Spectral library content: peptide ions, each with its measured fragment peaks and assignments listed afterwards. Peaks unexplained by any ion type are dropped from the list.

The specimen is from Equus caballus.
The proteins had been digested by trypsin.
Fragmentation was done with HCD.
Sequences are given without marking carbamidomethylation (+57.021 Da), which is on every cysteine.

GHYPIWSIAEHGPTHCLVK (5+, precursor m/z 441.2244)
147.113 18 y1
159.092 100 immonium W
167.093 10 a2
173.129 60 internal SI-CO
195.088 56 b2
201.124 12 internal SI
246.181 10 y2
249.098 5 internal EH-H2O
267.109 5 internal EH
274.121 6 internal WS
320.135 4 internal AEH-H2O
338.146 10 internal AEH
340.140 15 b3-H2O
358.151 57 b3
455.203 20 b4
519.299 9 y4
524.771 18 y9^2+
568.288 14 b5
624.812 19 y11^2+
656.357 7 y5
854.453 9 y7
911.476 23 y8
1048.542 5 y9
Certainty: 99%

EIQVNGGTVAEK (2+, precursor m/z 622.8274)
147.113 24 y1
172.072 3 internal NG
200.139 18 internal QV-CO
215.139 100 a2
216.099 3 internal GGT
225.123 33 b2-H2O
228.135 3 internal QV
242.150 14 internal IQ
243.134 12 b2
258.145 15 y2-H2O
276.155 14 y2
329.181 3 y3-H2O
330.140 10 internal NGGT
347.192 49 y3
353.182 75 b3-H2O
371.193 19 b3
446.260 18 y4
492.758 10 y10-H2O^2+
493.254 11 y10-NH3^2+
547.308 8 y5
604.329 12 y6
661.354 40 y7
775.395 65 y8
856.458 3 y9-H2O
857.438 9 y9-NH3
874.462 39 y9
985.491 16 y10-NH3
1002.517 10 y10
Certainty: 99%

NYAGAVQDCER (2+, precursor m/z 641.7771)
158.092 4 y1-NH3
175.119 32 y1
200.103 7 internal AGA
250.119 92 a2
261.087 20 b2-NH3
278.114 53 b2
290.081 4 internal CE
331.140 5 b3-H2O
332.122 5 b3-NH3
349.151 18 b3
464.190 45 y3
579.221 16 y4
690.253 9 y5-NH3
707.276 37 y5
806.352 31 y6
877.385 10 y7
934.405 100 y8
1005.443 96 y9
Certainty: 99%

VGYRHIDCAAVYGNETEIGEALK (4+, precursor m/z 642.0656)
147.113 15 y1
171.113 4 internal AV
172.072 5 internal GN
187.072 11 internal GE
201.087 4 internal EA
203.103 5 internal ET-CO
213.087 5 internal ET-H2O
215.139 9 internal EI-CO
221.092 4 internal GY
226.082 6 internal NE-H2O
231.097 7 internal ET
243.134 7 internal EI
244.093 4 internal NE
258.109 23 internal GEA
260.197 10 y2
303.111 4 internal CAA
331.234 17 y3
335.135 6 internal YGN
371.192 9 internal IGEA
421.219 12 b7^2+
460.277 9 y4
476.261 4 b4
501.235 25 b8^2+
517.298 42 y5
536.753 57 b9^2+
563.264 4 b10-H2O^2+
572.272 100 b10^2+
613.323 10 b5
621.807 26 b11^2+
630.383 34 y6
703.341 5 b12^2+
726.406 6 b6
731.846 4 b13^2+
759.426 24 y7
841.432 13 b7
860.474 21 y8
1072.503 4 b9
1115.540 4 a10
1143.536 20 b10
1214.611 7 a11
1242.608 14 b11
Certainty: 99%